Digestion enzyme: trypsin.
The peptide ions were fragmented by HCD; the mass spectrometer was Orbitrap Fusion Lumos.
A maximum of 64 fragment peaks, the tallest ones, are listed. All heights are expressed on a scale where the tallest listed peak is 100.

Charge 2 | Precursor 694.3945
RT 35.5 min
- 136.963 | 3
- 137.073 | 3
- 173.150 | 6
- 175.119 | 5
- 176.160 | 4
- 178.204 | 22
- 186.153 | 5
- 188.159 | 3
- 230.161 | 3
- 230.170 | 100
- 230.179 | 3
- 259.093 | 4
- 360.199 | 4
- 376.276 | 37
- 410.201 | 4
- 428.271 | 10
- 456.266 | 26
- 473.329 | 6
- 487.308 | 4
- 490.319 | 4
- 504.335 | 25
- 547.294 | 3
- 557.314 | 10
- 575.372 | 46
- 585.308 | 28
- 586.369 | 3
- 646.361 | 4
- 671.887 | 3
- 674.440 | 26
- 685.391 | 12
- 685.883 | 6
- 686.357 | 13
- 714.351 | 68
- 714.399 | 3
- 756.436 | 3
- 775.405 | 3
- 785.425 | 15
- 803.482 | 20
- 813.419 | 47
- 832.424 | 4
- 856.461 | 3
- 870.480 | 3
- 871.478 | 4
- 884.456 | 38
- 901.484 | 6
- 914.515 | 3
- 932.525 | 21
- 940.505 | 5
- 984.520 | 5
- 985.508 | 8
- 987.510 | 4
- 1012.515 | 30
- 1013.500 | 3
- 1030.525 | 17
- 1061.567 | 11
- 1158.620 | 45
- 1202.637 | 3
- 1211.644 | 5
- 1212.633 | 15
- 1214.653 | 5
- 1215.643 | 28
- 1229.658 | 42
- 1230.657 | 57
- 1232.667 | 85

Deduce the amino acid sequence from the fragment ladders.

A precursor at m/z 694.3945 with charge 2+ means a neutral mass of 1386.774 Da.

y ions read from the C-terminal end; the starting point is water plus a proton (19.018):
y1 376.276: +357.258 = K(+229.16)
y2 504.335: +128.059 = Q
y3 575.372: +71.037 = A
y4 674.440: +99.068 = V
y5 803.482: +129.042 = E
y6 932.525: +129.043 = E
y7 1061.567: +129.042 = E
Remainder from the last y ion to MH+: 326.21 = P with the terminal +229.16

For the b series, read from the N-terminus and start from a proton (1.007):
b2 456.266: +455.259 = tentatively E + P, after taking off the terminal +229.16, order unknown
b3 585.308: +129.042 = E
b4 714.351: +129.043 = E
b5 813.419: +99.068 = V
b6 884.456: +71.037 = A
b7 1012.515: +128.059 = Q
Last b ion to MH+ minus water: 357.26 = K(+229.16)

The spectrum matches (+229.16)-PEEEVAQK(+229.16), whose calculated mass is 1386.776 Da.

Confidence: 99%
Peak annotations: intact tag (230.170), int. EE (259.093), y1 (376.276), a2 (428.271), b2 (456.266), y2-NH3 (487.308), y2 (504.335), a3 (557.314), y3 (575.372), b3 (585.308), y4 (674.440), precursor-H2O++ (685.391), precursor-NH3++ (685.883), a4 (686.357), b4 (714.351), a5 (785.425), y5 (803.482), b5 (813.419), a6 (856.461), b6 (884.456), y6-H2O (914.515), y6 (932.525), a7 (984.520), b7 (1012.515), y7 (1061.567)